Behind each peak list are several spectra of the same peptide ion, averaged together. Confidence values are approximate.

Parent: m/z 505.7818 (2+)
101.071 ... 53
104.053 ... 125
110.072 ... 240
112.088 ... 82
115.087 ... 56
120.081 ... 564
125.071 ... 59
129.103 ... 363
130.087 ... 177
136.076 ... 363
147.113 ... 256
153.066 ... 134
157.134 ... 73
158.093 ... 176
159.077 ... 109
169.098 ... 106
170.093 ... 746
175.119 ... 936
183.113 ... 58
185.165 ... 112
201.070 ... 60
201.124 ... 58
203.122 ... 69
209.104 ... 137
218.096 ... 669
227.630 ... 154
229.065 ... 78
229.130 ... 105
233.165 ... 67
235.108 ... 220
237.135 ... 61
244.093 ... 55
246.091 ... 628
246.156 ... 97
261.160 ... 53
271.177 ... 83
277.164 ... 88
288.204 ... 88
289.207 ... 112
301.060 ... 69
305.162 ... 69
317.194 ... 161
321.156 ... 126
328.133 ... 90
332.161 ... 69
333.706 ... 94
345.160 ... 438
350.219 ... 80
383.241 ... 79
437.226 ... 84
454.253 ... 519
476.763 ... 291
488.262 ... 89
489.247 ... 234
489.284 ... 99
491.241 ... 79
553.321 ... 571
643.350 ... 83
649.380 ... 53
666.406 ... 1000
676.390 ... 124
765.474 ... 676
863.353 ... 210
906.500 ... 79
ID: NMVLVHAAR
Confidence: very strong, 99%
Modifications: none; Calculated mass: 1009.5491 Da; Bonds covered: 7 of 8; Stretches of unproven order: N1-M2
Annotated peaks:
104.053,immonium M
110.072,immonium H
112.088,immonium R-NH3
158.093,y1-NH3
175.119,y1
209.104,internal-HA
218.096,a2
227.630,y4²⁺
229.065,b2-NH3
229.130,y2-NH3
237.135,internal-VH
246.091,b2
246.156,y2
277.164,y5²⁺
317.194,y3
328.133,b3-NH3
333.706,y6²⁺
345.160,b3
350.219,internal-LVH
383.241,y7²⁺
437.226,y4-NH3
454.253,y4
553.321,y5
649.380,y6-NH3
666.406,y6
765.474,y7

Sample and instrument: Taxonomy: Escherichia coli. Ion dissociation was performed by HCD.